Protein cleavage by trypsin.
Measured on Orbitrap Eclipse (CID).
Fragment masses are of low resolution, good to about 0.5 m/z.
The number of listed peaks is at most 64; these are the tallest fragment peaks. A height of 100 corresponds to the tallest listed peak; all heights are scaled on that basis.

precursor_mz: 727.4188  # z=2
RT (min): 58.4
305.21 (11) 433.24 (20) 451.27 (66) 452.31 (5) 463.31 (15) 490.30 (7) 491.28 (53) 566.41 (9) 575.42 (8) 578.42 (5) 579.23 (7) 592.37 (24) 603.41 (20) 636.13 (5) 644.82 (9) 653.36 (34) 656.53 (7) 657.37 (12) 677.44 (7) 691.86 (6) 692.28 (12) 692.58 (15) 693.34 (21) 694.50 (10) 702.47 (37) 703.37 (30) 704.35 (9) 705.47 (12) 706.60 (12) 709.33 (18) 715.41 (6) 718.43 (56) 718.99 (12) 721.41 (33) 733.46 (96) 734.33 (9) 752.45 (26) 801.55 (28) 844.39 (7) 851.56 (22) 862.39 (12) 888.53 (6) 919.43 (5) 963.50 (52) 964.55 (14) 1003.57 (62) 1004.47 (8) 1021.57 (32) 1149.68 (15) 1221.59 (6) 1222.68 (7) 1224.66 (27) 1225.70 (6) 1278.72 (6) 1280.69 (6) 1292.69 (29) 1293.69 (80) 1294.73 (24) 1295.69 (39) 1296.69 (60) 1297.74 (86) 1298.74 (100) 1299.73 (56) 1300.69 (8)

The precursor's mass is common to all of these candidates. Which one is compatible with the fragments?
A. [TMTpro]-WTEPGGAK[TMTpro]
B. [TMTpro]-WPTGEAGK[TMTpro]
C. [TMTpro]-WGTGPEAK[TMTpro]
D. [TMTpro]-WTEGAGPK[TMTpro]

The peptide is [TMTpro]-WTEPGGAK[TMTpro] (A). b and y ion matches: 10 for A, 5 for B, 5 for C and 8 for D.

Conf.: almost certain, 99%
Ions assigned:
| m/z | ion |
|---|---|
| 451.27 | y1 |
| 733.46 | y5 |
| 862.39 | y6 |
| 963.50 | y7 |
| 491.28 | b1 |
| 592.37 | b2 |
| 721.41 | b3 |
| 1003.57 | b7 |
| 433.24 | y1-18 |
| 715.41 | y5-18 |
| 844.39 | y6-18 |
| 463.31 | a1 |
| 693.34 | a3 |
| 718.43 | p-18^2 |
| 452.31 | y1 13C |
| 734.33 | y5 13C |
| 964.55 | y7 13C |
| 1004.47 | b7 13C |